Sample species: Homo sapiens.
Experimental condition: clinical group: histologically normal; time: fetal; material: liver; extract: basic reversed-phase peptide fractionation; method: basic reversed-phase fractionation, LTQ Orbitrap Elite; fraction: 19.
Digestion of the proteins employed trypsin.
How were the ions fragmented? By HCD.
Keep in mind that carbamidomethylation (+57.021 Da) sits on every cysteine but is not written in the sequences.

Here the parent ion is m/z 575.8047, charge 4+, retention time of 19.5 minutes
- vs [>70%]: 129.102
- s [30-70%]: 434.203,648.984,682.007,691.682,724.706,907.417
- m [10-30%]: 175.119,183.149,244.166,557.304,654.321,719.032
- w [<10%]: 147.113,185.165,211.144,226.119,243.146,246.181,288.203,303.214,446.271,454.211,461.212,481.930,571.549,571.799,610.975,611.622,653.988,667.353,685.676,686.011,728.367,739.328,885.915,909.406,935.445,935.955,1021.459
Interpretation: KVLEEEEQRRKQEEADRK
P(correct): 0.90
Calculated mass: 2299.1880 Da
Precursor error: +0.7 ppm
Intensity explained: 44%
Bonds covered: 7 of 17
Protein: Caldesmon (CALD1, Q05682)
Location: 577-594
Residues whose order the peaks leave open: Q8-D16
Fragment matches:
147.113 y1+
303.214 y2+
481.930 y11+++
610.975 y14+++
653.988 y15+++
691.682 y16+++
724.706 y17+++
129.102 y1-H2O+
571.799 y9-NH3++
211.144 b2-NH3+
571.549 p-NH3++++
654.321 y15+++ isotope